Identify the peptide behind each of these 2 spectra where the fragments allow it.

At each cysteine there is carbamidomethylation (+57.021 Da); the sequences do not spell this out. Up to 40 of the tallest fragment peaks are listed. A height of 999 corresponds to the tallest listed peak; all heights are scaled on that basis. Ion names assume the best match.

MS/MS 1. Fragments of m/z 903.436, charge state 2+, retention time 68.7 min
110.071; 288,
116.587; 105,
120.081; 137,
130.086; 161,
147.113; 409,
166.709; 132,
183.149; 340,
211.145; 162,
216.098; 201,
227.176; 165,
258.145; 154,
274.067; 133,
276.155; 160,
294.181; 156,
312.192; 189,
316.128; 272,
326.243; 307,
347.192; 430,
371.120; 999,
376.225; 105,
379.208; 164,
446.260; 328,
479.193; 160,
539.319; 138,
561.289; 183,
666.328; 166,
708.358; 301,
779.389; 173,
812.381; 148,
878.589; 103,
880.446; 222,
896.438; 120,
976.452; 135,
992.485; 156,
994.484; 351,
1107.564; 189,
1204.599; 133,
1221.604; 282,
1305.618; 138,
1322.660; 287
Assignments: {"y1 +K": 147.11, "y2 +E": 276.16, "y3 +A": 347.19, "y4 +V": 446.26, "y5 +D": 561.29, "y6 +F": 708.36, "y7 +A": 779.39, "y8 +T": 880.45, "y9 +N": 994.48, "y10 +L": 1107.56, "y11 +N": 1221.60, "y12 +T": 1322.66, "b2 +(+43.01)-DD": 274.07, "b3 +P": 371.12, "b7": 812.38, "y1-NH3": 130.09, "y2-H2O": 258.15, "y12-NH3": 1305.62, "internal PL-CO": 183.15, "internal PL": 211.15, "internal TN": 216.10, "internal PLT-H2O": 294.18, "internal PLT": 312.19, "internal PLTNL": 539.32, "immonium F": 120.08}
Call: (+43.01)-DDPLTNLNTAFDVAEK [0.99]
Order taken from the database: D1-D2

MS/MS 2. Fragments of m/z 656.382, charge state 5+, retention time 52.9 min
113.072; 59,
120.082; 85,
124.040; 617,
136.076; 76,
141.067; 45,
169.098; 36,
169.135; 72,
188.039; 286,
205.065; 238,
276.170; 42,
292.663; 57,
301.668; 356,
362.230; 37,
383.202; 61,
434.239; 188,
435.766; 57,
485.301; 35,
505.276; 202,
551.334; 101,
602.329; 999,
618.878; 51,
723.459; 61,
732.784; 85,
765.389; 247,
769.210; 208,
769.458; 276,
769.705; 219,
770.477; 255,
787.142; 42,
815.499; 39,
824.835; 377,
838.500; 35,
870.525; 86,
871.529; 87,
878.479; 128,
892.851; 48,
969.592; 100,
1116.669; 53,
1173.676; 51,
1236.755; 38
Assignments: {"y4": 434.24, "y5 +A": 505.28, "y6 +P": 602.33, "y6²⁺": 301.67, "y7 +Y": 765.39, "y7²⁺": 383.20, "y8 +L": 878.48, "b2 +GM(+15.99)": 205.07, "b23³⁺": 838.50, "b24³⁺ +Y": 892.85, "y6-H2O²⁺": 292.66, "y11-H2O": 1173.68, "b2-CH4SO": 141.07, "internal PA": 169.10, "immonium F": 120.08, "immonium Y": 136.08}
Call: GM(+15.99)PVTARVVFVFGPDKKLKLSILYPATTGR [0.60]

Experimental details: The specimen is from Homo sapiens. Protease: trypsin. The experiment used HCD for fragmentation.